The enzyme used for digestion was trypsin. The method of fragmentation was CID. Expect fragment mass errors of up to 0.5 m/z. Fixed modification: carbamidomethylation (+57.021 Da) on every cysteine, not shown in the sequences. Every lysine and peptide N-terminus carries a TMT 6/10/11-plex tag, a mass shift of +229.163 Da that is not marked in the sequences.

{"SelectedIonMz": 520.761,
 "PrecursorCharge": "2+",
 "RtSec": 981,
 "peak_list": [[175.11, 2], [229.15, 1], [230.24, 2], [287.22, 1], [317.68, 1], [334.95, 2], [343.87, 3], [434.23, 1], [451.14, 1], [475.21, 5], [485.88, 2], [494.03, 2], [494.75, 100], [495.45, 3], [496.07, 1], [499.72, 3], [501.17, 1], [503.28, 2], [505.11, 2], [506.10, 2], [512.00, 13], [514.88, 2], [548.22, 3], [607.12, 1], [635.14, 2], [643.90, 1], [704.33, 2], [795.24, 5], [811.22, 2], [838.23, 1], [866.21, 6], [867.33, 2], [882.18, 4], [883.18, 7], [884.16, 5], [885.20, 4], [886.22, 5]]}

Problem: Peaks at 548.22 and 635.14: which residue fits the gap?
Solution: Gap 86.92: serine (S), residue mass 87.03.

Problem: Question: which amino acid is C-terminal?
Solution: The residue is arginine (R).

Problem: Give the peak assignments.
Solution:
b3 +GFN 548.22
b4 +S 635.14
b5 +C 795.24
b6 +A 866.21
y4-H2O 475.21
b6 isotope 867.33

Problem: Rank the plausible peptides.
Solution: GFNSCAR (prob. 99%)

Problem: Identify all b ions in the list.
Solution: b3, b4, b5 and b6.

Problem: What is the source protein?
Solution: Atrophin-1 (Atn1, O35126), residues 758 to 764.

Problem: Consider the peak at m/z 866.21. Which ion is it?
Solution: m/z 866.21 is labelled b6, which refers to the first 6 residues (GFNSCA), charge 1+.

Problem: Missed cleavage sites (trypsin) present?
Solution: No missed cleavages.